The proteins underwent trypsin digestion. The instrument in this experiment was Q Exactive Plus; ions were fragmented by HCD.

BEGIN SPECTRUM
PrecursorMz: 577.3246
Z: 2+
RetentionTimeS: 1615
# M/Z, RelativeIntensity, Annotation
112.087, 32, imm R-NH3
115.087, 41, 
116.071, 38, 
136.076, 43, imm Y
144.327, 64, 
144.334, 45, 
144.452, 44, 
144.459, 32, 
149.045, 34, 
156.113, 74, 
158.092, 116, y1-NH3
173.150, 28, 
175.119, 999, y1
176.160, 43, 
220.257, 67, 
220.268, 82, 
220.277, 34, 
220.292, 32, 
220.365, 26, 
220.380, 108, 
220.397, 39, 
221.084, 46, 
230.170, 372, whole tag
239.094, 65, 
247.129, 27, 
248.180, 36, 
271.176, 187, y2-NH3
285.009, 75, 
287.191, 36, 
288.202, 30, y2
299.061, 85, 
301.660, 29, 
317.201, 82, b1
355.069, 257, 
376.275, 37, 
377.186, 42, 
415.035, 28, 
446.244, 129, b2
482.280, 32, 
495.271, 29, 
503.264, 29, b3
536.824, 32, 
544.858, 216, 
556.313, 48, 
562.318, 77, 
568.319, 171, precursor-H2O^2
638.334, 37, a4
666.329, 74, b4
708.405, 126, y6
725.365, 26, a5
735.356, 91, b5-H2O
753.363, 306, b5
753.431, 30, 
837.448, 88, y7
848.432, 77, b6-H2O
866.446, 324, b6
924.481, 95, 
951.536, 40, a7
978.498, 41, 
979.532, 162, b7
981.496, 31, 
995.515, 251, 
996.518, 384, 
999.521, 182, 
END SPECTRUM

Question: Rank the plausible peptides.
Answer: {"(+229.16)-SEGYSLLR": "confident, 99%"}

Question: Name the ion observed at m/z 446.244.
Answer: m/z 446.244 is due to b2, that is, the first 2 residues (SE), charge 1+.